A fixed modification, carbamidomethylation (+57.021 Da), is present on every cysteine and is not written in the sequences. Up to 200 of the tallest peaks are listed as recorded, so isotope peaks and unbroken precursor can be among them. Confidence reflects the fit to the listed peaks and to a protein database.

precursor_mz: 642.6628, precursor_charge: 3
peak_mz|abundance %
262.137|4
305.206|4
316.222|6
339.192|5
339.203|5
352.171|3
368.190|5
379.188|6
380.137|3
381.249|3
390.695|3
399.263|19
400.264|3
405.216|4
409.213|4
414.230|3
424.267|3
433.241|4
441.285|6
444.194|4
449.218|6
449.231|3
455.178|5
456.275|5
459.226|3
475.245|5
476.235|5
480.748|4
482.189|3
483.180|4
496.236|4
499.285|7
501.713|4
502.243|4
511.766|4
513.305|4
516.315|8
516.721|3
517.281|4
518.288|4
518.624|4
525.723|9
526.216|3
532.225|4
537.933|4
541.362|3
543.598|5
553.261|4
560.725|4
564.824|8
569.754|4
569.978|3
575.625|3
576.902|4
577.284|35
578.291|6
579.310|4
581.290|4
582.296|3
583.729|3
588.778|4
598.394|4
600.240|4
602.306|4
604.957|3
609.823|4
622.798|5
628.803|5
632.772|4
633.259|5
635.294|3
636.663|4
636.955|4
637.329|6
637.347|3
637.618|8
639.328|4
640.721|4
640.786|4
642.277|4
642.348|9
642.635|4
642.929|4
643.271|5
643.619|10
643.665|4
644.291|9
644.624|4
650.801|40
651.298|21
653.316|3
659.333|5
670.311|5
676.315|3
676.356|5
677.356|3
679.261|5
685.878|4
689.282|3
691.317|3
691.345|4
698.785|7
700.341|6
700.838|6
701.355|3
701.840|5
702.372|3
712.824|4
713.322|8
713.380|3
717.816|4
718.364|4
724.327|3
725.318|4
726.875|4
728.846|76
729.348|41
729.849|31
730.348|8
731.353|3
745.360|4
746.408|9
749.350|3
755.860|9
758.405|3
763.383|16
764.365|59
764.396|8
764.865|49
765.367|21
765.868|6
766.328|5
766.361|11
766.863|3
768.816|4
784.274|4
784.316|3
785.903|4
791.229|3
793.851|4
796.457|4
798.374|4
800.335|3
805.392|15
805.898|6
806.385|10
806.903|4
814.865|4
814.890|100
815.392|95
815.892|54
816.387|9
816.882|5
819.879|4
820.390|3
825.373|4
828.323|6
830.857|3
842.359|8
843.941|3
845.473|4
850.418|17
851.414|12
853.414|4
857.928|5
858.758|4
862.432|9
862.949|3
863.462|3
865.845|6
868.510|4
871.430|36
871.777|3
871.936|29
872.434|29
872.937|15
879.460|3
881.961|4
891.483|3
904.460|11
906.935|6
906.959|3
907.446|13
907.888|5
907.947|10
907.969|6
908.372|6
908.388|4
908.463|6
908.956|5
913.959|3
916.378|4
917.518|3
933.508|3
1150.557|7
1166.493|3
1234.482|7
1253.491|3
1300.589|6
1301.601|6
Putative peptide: LAITAGVGSDHVNLEAACK
Estimated confidence: 0.99
Not ruled out: none
Molecular formula: C81H136N24O28S | Theoretical neutral mass: 1924.9677 Da | Error: -0.6 ppm | Observed mass: 1924.967 Da | Stretches of unproven order: G8-H11, L14-E15, A16-K19
Peak identities:
| m/z | ion |
|---|---|
| 381.249 | b4-H2O |
| 399.263 | b4 |
| 400.264 | b4 13C |
| 449.218 | y4 |
| 511.766 | b11^2 |
| 543.598 | y16^3 |
| 581.290 | y17^3 |
| 636.663 | parent-H2O^3 |
| 650.801 | y12^2 |
| 651.298 | y12^2 13C |
| 691.345 | y6 |
| 700.341 | y13^2 |
| 700.838 | y13^2 13C |
| 728.846 | y14^2 |
| 729.348 | y14^2 13C |
| 729.849 | y14^2 13C2 |
| 730.348 | y14^2 13C3 |
| 755.860 | y15-NH3^2 |
| 764.365 | y15^2 |
| 764.865 | y15^2 13C |
| 765.367 | y15^2 13C2 |
| 765.868 | y15^2 13C3 |
| 805.392 | y7 |
| 806.385 | y16-NH3^2 |
| 814.890 | y16^2 |
| 815.392 | y16^2 13C |
| 815.892 | y16^2 13C2 |
| 816.387 | y16^2 13C3 |
| 862.432 | y17-H2O^2 |
| 871.430 | y17^2 |
| 871.936 | y17^2 13C |
| 872.434 | y17^2 13C2 |
| 872.937 | y17^2 13C3 |
| 904.460 | y8 |
| 906.959 | y18^2 |
| 1300.589 | y12 |
| 1301.601 | y12 13C |

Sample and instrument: The analysed material came from Adineta vaga. Digestion: trypsin. The measurements were made on timsTOF Pro.